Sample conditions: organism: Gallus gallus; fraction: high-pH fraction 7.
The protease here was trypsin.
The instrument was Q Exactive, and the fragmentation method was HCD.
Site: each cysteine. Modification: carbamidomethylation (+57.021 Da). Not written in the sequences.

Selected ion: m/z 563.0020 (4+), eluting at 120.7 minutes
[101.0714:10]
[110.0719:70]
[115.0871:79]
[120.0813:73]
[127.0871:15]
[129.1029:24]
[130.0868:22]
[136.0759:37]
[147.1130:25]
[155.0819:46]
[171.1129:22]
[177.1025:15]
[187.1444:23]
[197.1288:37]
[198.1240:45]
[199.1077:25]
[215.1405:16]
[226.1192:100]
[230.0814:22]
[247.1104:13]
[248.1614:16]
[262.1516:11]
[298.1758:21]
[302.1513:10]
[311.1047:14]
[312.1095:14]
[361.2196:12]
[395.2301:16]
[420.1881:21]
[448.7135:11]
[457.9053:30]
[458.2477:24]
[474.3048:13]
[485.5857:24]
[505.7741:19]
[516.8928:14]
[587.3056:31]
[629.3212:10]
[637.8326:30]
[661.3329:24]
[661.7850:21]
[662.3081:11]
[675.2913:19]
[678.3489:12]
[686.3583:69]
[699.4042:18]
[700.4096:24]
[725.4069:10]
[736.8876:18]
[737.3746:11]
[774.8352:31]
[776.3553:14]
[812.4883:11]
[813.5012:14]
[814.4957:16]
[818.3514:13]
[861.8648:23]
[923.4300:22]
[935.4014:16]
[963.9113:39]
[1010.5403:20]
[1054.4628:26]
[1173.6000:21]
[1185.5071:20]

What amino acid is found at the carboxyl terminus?
Lysine (K)

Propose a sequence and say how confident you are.
1. PQPGFSSPEHMMFDHEFTK (confidence 0.99)

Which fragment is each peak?
226.1192 (b2) | 120.0813 (imm F) | 110.0719 (imm H) | 155.0819 (int. PG) | 198.1240 (a2) | 963.9113 (y16^2) | 774.8352 (y12^2) | 1054.4628 (y8) | 147.1130 (y1) | 129.1029 (y1-H2O) | 661.3329 (y5) | 861.8648 (y14^2) | 923.4300 (y7) | 130.0868 (y1-NH3) | 661.7850 (y10^2) | 1185.5071 (y9) | 675.2913 (y17^3) | 935.4014 (y15^2) | 395.2301 (y3) | 248.1614 (y2) | 127.0871 (int. PG-CO) | 516.8928 (y12^3) | 776.3553 (y6) | 818.3514 (y13^2) | 302.1513 (int. PGF) | 101.0714 (imm Q)

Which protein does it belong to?
General vesicular transport factor p115 (USO1, A0A8V0XD01, Gallus gallus), residues 609 to 627 (shared; other genes: 1).

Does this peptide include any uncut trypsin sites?
The peptide contains none.

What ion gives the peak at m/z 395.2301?
m/z 395.2301 is identified as y3, representing the last 3 residues (FTK), charge 1+.